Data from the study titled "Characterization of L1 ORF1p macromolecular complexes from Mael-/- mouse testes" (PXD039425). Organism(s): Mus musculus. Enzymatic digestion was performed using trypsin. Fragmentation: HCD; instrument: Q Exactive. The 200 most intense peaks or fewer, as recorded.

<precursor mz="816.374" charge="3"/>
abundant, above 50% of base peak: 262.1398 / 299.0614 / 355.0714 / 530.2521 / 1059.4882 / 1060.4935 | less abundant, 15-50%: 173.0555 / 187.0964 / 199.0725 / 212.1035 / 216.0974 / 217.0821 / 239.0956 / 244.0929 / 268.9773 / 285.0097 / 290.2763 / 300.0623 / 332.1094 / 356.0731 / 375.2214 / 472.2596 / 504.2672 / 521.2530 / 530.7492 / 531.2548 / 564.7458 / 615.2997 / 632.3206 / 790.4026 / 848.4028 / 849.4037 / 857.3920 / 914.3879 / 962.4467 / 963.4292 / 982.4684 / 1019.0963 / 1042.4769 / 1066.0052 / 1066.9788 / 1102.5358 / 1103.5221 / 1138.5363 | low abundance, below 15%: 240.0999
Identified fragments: 262.1398 = y2, 375.2214 = y3, 504.2672 = y4, 632.3206 = y5, 848.4028 = y7, 962.4467 = y8, 1059.4882 = y9, 530.2521 = y9 2+, 1066.9788 = y19 2+, 173.0555 = b2, 244.0929 = b3, 857.3920 = b9, 615.2997 = y5-NH3, 1042.4769 = y9-NH3, 521.2530 = y9-H2O 2+, 963.4292 = b19-H2O 2+, 216.0974 = a3, 199.0725 = internal-SE-H2O, 212.1035 = internal-PN, 217.0821 = internal-SE, 332.1094 = internal-SED, 530.7492 = y9 2+ isotope, 531.2548 = y9 2+ 2nd isotope, 849.4037 = y7 isotope, 1060.4935 = y9 isotope
Rank 1: GDAAGDKLELSEDSPNSEQELDK
Posterior probability: 99%
Formula: C99H159N27O45; Matched intensity: 60%; Bond coverage: 11 of 22; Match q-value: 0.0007; Precursor neutral mass: 2446.100 Da; Order not fixed by the main ion series: G1-D2, G5-E9, L10-S14, S17-E18, D22-K23